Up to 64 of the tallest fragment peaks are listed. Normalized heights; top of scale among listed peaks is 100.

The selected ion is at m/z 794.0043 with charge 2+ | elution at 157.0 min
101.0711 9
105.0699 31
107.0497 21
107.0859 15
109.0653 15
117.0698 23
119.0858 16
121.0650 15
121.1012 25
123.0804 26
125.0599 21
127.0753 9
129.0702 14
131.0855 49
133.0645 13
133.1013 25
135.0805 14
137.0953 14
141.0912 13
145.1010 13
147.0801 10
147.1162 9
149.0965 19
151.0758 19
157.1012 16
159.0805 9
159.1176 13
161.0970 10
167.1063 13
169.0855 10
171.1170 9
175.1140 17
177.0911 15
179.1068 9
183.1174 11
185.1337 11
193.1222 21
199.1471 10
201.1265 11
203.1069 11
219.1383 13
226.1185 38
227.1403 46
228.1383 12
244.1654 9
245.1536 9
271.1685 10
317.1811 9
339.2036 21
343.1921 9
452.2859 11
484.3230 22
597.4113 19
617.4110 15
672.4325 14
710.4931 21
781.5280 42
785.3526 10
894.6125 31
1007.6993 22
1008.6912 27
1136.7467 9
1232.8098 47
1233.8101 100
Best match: (+27.99)-VVQPQLLALLPIVR, probability 85%
Elemental formula: C75H131N19O18
Precursor mass error: +1.3 ppm
Matched intensity: 26%
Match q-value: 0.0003
Protein's organism: Saccharomyces cerevisiae
Measured neutral mass: 1585.994 Da
Order not fixed by the main ion series: V1-V2, P4-Q5, P11-R14
Fragment annotation:
484.3230  y4
597.4113  y5
710.4931  y6
781.5280  y7
894.6125  y8
1007.6993  y9
1232.8098  y11
227.1403  b2
672.4325  y12-NH3(2+)
199.1471  a2
339.2036  int PQL
452.2859  int PQLL
101.0711  immonium Q

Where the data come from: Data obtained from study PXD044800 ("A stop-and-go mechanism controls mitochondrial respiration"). Species: Saccharomyces cerevisiae. The sample: material: mitochondria. Proteins were proteolysed with trypsin. Data were collected on Orbitrap Exploris 480.